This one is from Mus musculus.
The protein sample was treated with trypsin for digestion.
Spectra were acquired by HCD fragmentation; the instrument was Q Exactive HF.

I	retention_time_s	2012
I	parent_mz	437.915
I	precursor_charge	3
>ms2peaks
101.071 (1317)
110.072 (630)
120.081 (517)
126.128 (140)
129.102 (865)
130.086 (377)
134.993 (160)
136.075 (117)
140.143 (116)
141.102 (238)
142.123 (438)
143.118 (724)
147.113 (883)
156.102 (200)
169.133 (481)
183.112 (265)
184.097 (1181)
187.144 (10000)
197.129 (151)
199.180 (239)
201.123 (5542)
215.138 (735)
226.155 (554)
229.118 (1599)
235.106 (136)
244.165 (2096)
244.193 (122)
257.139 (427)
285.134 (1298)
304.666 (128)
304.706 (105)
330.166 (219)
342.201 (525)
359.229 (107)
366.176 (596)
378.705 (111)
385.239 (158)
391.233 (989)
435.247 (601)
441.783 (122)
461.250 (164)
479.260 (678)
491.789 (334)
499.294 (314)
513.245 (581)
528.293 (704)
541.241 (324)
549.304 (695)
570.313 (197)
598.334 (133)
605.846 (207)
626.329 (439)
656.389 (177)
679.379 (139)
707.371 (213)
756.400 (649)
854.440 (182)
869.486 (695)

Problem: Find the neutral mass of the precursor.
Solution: Mass (neutral) 1310.723 Da, computed as (m/z − 1.00728) × 3.

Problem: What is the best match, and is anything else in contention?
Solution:
1) TLDILK[+100.0160]HFPK: very strong, 99%

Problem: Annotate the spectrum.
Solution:
- 110.07: imm H
- 120.08: imm F
- 129.10: y1-H2O
- 130.09: y1-NH3
- 147.11: y1
- 187.14: a2
- 197.13: b2-H2O
- 201.12: internal LD-CO
- 215.14: b2
- 226.16: y2-H2O
- 229.12: internal LD
- 244.17: y2
- 257.14: internal HF-CO
- 285.13: internal HF
- 330.17: b3
- 342.20: internal LK[+100.0160]
- 366.18: internal K[+100.0160]H
- 378.71: y5²⁺
- 391.23: y3
- 435.25: y6²⁺
- 461.25: b7²⁺
- 479.26: internal LK[+100.0160]H
- 491.79: y7²⁺
- 513.25: internal K[+100.0160]HF
- 528.29: y4
- 549.30: y8²⁺
- 570.31: internal DILK[+100.0160]
- 605.85: y9²⁺
- 626.33: internal LK[+100.0160]HF
- 756.40: y5
- 869.49: y6